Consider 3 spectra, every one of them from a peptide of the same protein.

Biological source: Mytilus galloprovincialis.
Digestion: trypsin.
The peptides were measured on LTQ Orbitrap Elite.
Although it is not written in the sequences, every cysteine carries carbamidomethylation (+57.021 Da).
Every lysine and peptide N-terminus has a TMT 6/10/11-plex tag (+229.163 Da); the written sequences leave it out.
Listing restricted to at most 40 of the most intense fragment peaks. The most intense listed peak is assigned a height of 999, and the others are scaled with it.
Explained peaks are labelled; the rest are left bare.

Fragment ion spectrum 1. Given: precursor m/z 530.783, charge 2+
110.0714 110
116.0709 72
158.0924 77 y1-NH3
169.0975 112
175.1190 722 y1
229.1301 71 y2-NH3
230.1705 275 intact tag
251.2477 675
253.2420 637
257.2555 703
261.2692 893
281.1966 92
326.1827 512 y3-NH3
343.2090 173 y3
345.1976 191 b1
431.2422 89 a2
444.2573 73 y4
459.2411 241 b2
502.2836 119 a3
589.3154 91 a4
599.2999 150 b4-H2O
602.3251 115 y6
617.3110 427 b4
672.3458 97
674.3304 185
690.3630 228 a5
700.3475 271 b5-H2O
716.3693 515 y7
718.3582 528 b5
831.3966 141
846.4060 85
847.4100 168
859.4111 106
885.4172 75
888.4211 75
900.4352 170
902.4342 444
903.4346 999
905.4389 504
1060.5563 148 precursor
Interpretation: DNASTPAR
Estimated confidence: 0.98

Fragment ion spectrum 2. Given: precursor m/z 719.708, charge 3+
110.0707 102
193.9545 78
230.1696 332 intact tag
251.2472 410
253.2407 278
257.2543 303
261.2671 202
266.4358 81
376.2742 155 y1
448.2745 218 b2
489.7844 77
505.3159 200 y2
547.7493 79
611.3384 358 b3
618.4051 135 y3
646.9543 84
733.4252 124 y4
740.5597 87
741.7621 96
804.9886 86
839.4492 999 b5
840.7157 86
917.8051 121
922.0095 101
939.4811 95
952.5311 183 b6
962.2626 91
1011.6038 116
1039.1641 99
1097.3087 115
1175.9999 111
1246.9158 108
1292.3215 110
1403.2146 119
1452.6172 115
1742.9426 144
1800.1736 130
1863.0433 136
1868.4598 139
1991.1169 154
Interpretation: FAYIDLENNDDLEK
Estimated confidence: 0.99

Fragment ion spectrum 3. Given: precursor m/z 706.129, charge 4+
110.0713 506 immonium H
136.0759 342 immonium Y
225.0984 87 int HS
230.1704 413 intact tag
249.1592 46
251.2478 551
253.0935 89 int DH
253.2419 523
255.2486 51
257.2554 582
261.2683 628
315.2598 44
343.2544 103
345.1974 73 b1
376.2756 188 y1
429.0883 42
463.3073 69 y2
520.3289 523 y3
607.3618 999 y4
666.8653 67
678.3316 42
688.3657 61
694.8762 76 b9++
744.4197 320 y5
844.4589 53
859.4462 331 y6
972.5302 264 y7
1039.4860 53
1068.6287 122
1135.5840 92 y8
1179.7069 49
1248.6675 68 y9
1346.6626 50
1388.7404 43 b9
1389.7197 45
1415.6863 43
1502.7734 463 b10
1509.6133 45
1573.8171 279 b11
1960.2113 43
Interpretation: DKQGSELDGNALYLDHSGSK
Estimated confidence: 0.99

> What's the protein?
Nucleolin (MGAL_10B047439, A0A8B6EPX2).

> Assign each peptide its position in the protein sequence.
FAYIDLENNDDLEK (268-281), DNASTPAR (309-316), DKQGSELDGNALYLDHSGSK (382-401).

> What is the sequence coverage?
The peptides cover 42 of the 569 residues, i.e. 7%.